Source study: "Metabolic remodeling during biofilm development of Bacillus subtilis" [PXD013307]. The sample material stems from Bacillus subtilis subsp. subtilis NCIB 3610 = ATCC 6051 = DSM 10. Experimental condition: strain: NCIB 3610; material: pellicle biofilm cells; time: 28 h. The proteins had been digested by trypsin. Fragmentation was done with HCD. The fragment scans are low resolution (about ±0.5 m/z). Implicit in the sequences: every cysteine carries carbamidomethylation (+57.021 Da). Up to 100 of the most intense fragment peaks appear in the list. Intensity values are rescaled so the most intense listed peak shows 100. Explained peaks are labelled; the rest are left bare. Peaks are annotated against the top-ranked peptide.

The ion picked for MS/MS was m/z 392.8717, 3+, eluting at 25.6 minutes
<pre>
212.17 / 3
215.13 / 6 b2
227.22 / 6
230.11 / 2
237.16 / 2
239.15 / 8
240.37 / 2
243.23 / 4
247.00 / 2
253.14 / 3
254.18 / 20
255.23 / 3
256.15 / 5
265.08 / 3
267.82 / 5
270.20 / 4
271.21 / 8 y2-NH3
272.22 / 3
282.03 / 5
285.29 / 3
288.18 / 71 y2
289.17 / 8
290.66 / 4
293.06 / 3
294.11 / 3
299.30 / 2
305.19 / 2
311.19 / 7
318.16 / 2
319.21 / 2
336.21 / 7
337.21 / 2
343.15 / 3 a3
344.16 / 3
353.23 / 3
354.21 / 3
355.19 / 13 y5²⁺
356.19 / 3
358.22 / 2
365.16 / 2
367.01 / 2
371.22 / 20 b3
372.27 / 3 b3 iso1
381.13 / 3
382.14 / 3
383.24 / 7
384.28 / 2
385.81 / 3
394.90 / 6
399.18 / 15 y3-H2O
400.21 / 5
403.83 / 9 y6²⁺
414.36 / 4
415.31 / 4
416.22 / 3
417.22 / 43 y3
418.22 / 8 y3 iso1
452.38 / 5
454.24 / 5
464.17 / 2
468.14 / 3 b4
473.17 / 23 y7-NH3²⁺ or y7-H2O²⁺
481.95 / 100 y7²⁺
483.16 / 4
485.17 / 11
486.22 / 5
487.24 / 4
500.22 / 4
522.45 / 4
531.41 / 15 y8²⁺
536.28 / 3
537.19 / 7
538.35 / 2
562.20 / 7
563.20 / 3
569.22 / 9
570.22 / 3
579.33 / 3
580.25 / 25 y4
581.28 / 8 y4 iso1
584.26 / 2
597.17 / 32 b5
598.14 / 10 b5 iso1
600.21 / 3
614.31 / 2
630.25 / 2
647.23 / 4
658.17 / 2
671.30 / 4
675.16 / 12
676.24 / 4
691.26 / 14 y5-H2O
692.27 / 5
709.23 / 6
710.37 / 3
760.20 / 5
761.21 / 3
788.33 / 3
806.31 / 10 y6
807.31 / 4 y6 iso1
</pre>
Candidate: DVRPEYEIR
Estimated confidence: firm, 99%
Other contenders: nothing close
Mods: none
Bonds covered: 7 of 8
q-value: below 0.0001
Organism: Bacillus subtilis
Precursor neutral mass: 1175.593 Da
Stretches of unproven order: I8-R9